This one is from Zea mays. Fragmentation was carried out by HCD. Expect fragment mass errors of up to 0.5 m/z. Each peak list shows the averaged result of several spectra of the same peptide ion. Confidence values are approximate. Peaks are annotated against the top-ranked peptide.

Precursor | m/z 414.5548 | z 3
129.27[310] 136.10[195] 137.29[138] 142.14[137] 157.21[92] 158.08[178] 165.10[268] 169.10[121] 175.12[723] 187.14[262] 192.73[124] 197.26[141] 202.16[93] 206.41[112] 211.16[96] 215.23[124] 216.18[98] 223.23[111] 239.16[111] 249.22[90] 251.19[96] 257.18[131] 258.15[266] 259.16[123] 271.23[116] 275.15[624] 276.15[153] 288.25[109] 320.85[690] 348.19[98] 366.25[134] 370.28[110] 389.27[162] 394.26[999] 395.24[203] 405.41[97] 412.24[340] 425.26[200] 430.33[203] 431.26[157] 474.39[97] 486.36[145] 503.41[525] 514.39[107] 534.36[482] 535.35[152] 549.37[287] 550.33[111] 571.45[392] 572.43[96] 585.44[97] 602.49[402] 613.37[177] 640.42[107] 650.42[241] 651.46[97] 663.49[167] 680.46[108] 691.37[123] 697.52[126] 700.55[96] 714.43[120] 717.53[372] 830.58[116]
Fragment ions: 175.12 is y1; 288.25 is y2; 389.27 is y3; 503.41 is y4; 602.49 is y5; 717.53 is y6; 830.58 is y7; 275.15 is b2; 412.24 is b3; 640.42 is b5; 320.85 is b5++; 370.28 is b6++; 534.36 is b9++; 271.23 is y2-NH3; 486.36 is y4-NH3; 257.18 is b2-H2O; 394.26 is b3-H2O; 395.24 is b3-H2O iso1
First choice: HHHLDVNTLR
Confidence in the match: 0.99
Modified residues: none
Molecular formula: C53H84N20O15
Monoisotopic mass: 1240.6425 Da
Share of listed intensity explained: 48%
Bonds covered: 8 of 9